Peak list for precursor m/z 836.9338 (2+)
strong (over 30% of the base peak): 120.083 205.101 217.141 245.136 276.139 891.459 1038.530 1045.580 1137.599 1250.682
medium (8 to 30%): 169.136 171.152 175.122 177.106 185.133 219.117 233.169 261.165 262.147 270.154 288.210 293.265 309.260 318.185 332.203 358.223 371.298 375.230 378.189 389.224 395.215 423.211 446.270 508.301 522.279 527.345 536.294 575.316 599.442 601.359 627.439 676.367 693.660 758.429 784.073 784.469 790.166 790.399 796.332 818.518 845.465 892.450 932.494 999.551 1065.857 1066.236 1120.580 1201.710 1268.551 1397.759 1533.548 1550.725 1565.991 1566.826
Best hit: GFAFIVFTNTEAIDK, confident
Error: +1.3 ppm | Intensity explained: 53% | Cleavages seen: 11 of 14 | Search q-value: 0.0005 | Protein match: RNA-binding protein squid (sqd, Q08473) | Protein positions: 98-112 | Measured neutral mass: 1671.853 Da
Peak labels: 120.083: immonium F, 177.106: a2, 185.133: int. AI, 205.101: b2, 219.117: int. FA, 233.169: int. FI-CO, 261.165: int. FI, 262.147: y2, 276.139: b3, 332.203: int. AFI, 375.230: y3, 395.215: a4, 423.211: b4, 446.270: y4, 508.301: a5, 536.294: b5, 575.316: y5, 676.367: y6, 891.459: y8, 1038.530: y9, 1120.580: y10-NH3, 1137.599: y10, 1250.682: y11, 1397.759: y12

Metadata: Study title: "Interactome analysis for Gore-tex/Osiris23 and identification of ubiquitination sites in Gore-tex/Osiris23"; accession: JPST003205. The sample comes from Drosophila melanogaster. The sample: strain: Schneider 2 (S2) cells; material: cultured cells; medium: Sf-900II serum-free medium. Proteins were proteolysed with trypsin.